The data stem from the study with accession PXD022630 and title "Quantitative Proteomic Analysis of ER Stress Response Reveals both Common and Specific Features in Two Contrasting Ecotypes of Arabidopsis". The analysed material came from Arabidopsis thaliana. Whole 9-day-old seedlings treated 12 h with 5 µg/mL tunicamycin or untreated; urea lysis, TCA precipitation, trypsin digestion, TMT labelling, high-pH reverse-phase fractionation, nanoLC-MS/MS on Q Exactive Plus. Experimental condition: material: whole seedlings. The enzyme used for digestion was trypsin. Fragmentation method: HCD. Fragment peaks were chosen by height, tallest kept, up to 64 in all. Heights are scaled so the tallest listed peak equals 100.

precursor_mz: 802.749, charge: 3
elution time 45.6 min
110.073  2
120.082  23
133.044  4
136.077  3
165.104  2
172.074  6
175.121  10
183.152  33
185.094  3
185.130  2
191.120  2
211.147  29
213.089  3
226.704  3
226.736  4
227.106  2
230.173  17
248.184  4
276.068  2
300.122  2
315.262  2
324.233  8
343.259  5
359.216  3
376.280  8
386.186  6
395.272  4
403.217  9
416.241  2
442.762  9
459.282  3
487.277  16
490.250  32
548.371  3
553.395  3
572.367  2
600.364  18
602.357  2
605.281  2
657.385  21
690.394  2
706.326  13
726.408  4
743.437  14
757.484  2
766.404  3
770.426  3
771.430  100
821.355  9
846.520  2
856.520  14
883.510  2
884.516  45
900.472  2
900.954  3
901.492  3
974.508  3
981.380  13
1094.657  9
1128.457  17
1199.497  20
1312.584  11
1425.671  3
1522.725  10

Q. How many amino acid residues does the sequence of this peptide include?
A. It contains 20 residues.

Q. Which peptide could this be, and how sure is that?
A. [+229.1629]-EGALGNIPIIAFC[+57.0215]DTDSPMR
Confidence: high, 99%

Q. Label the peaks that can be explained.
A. 120.08 -> imm F; 133.04 -> imm C(cam); 172.07 -> internal GN; 175.12 -> y1; 183.15 -> internal IP-28; 185.09 -> internal SP; 185.13 -> internal AL; 211.15 -> internal IP; 230.17 -> intact tag; 276.07 -> internal C[+57.0215]D; 300.12 -> internal DSP; 324.23 -> internal IPI; 359.22 -> b1; 386.19 -> y3-17; 395.27 -> internal PIIA; 403.22 -> y3; 416.24 -> b2; 459.28 -> a3; 487.28 -> b3; 490.25 -> y4; 572.37 -> a4; 600.36 -> b4; 605.28 -> y5; 657.39 -> b5; 706.33 -> y6; 743.44 -> a6; 771.43 -> b6; 821.36 -> y7; 856.52 -> a7; 884.52 -> b7; 981.38 -> y8; 1094.66 -> b9; 1128.46 -> y9; 1199.50 -> y10; 1312.58 -> y11; 1425.67 -> y12; 1522.73 -> y13

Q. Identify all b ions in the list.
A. b1, b2, b3, b4, b5, b6, b7 and b9.